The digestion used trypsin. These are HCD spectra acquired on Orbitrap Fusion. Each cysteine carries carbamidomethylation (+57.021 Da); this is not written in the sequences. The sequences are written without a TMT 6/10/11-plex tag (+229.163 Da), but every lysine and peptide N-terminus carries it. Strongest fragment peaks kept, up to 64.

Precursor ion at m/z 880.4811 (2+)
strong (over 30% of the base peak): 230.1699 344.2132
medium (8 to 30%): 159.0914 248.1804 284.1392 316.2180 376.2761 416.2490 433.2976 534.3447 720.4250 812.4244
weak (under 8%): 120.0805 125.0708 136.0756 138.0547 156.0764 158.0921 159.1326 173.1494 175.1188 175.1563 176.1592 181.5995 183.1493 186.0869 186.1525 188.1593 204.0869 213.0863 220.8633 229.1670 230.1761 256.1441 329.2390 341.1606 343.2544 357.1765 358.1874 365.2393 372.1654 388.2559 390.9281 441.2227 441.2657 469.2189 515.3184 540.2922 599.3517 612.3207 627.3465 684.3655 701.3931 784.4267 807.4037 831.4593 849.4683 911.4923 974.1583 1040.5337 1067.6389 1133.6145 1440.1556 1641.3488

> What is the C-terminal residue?
That is lysine (K).

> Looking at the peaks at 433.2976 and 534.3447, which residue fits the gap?
Observed 101.0471, residue mass 101.0477, matched to threonine (T).

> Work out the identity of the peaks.
immonium W 159.0914; whole tag 230.1699; a1 316.2180; internal PWG 341.1606; b1 344.2132; internal QVE 357.1765; internal WGQ 372.1654; y1 376.2761; y2 433.2976; b2 441.2657; internal PWGQ 469.2189; y3 534.3447; a3 599.3517; b3 627.3465; b4 684.3655; y4 720.4250; a5 784.4267; b5 812.4244; y5-H2O 831.4593; y5 849.4683; b6 911.4923; b7 1040.5337; y8 1133.6145

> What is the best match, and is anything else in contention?
NPWGQVEWTGK
Posterior probability: 99%

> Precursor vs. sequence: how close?
Calculated m/z 880.4802 implies an error of +1.0 ppm.